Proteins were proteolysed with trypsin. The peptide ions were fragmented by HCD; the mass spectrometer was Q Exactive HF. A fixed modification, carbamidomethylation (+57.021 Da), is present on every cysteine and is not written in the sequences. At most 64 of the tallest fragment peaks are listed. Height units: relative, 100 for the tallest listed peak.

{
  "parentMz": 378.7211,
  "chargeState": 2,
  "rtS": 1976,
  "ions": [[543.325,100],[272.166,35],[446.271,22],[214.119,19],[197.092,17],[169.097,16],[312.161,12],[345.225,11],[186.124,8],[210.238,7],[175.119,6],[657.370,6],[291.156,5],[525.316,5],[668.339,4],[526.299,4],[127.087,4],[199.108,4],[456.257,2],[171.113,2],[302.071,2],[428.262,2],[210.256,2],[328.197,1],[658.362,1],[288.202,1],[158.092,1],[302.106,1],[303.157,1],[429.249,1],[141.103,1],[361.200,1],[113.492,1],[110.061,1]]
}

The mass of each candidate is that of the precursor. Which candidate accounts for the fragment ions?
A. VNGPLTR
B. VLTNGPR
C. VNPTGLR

C - VNPTGLR. Looking at matched b and y ions, we get 5 for A, 2 for B and 8 for C.

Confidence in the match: 99%
What each peak is: 158.092: y1-17; 171.113: internal-GL; 175.119: y1; 186.124: a2; 197.092: b2-17; 199.108: internal-PT; 214.119: b2; 272.166: y5^2; 288.202: y2; 328.197: y3-17; 345.225: y3; 428.262: y4-18; 429.249: y4-17; 446.271: y4; 525.316: y5-18; 526.299: y5-17; 543.325: y5; 657.370: y6